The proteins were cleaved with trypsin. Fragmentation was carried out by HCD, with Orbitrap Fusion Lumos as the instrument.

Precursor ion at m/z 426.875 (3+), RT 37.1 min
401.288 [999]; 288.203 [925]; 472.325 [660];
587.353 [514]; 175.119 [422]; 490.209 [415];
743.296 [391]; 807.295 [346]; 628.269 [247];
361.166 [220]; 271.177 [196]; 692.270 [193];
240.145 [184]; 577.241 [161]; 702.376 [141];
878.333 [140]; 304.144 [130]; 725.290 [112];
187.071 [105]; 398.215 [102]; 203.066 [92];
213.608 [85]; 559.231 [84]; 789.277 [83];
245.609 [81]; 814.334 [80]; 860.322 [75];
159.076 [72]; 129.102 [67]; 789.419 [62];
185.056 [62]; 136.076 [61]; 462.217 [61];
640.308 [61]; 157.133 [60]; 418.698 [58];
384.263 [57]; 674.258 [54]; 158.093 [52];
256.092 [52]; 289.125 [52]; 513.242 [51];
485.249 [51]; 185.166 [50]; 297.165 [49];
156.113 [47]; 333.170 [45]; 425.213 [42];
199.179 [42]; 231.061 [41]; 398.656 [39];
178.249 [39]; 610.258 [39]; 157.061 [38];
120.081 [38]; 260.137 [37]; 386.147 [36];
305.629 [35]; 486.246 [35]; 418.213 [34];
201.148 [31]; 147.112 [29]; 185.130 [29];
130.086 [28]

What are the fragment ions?
175.119 [y1]; 288.203 [y2]; 401.288 [y3]; 201.148 [y3++]; 472.325 [y4]; 587.353 [y5]; 702.376 [y6]; 789.419 [y7]; 304.144 [b2]; 361.166 [b3]; 490.209 [b4]; 245.609 [b4++]; 577.241 [b5]; 289.125 [b5++]; 692.270 [b6]; 807.295 [b7]; 878.333 [b8]; 158.093 [y1-NH3]; 271.177 [y2-NH3]; 384.263 [y3-NH3]; 240.145 [b2-CH4SO]; 297.165 [b3-CH4SO]; 513.242 [b5-CH4SO]; 559.231 [b5-H2O]; 628.269 [b6-CH4SO]; 674.258 [b6-H2O]; 743.296 [b7-CH4SO]; 789.277 [b7-H2O]; 814.334 [b8-CH4SO]; 860.322 [b8-H2O]; 333.170 [a3]; 462.217 [a4]; 157.133 [int. AI-CO]; 159.076 [int. GE-CO]; 185.056 [int. SD-H2O]; 185.130 [int. AI]; 187.071 [int. GE]; 203.066 [int. SD]; 231.061 [int. DD]

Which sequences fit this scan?
RM(ox)GESDDAILR [near certain, 99%]